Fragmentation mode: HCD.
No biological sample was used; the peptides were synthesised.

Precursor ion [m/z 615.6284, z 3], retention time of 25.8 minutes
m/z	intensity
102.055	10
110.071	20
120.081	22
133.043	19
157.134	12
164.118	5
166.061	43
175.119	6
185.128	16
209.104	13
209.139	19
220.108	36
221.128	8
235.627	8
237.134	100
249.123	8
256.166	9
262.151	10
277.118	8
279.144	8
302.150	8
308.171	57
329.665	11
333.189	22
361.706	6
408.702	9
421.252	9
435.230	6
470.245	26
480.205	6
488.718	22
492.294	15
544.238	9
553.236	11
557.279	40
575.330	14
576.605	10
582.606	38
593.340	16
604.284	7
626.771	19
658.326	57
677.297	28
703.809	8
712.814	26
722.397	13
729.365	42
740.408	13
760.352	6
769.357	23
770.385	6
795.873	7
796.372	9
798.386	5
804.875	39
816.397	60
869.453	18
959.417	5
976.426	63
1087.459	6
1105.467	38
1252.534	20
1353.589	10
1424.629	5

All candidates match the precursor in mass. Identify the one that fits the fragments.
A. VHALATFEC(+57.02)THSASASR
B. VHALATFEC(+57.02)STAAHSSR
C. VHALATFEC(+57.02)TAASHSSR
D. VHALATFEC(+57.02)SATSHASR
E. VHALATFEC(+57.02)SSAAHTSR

Choose D, VHALATFEC(+57.02)SATSHASR. Match counts for b and y ions: 25 for A, 27 for B, 24 for C, 32 for D and 25 for E.

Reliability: 99%
Peak identities: y1 = 175.119; y2 = 262.151; y3 = 333.189; y4 = 470.245; y4(2+) = 235.627; y5 = 557.279; y5(2+) = 279.144; y6 = 658.326; y6(2+) = 329.665; y7 = 729.365; y8 = 816.397; y8(2+) = 408.702; y9 = 976.426; y9(2+) = 488.718; y10 = 1105.467; y10(2+) = 553.236; y11 = 1252.534; y11(2+) = 626.771; y12 = 1353.589; y12(2+) = 677.297; y13 = 1424.629; y13(2+) = 712.814; y14(2+) = 769.357; y15(2+) = 804.875; y16(3+) = 582.606; b2 = 237.134; b3 = 308.171; b4 = 421.252; b5 = 492.294; b6 = 593.340; b7 = 740.408; b8 = 869.453; b8(2+) = 435.230; y8-H2O = 798.386; y9-NH3(2+) = 480.205; y10-H2O = 1087.459; y10-H2O(2+) = 544.238; y13-H2O(2+) = 703.809; y14-H2O(2+) = 760.352; y15-H2O(2+) = 795.873; b6-H2O = 575.330; b7-H2O = 722.397; b7-H2O(2+) = 361.706; a2 = 209.139; internal-AL-CO = 157.134; internal-AL = 185.128; internal-HA = 209.104; internal-TF-CO = 221.128; internal-TF = 249.123; internal-ALA = 256.166; internal-FE = 277.118; imm. E = 102.055; imm. H = 110.071; imm. F = 120.081; imm. C(cam) = 133.043; y15-H2O(2+) 13C = 796.372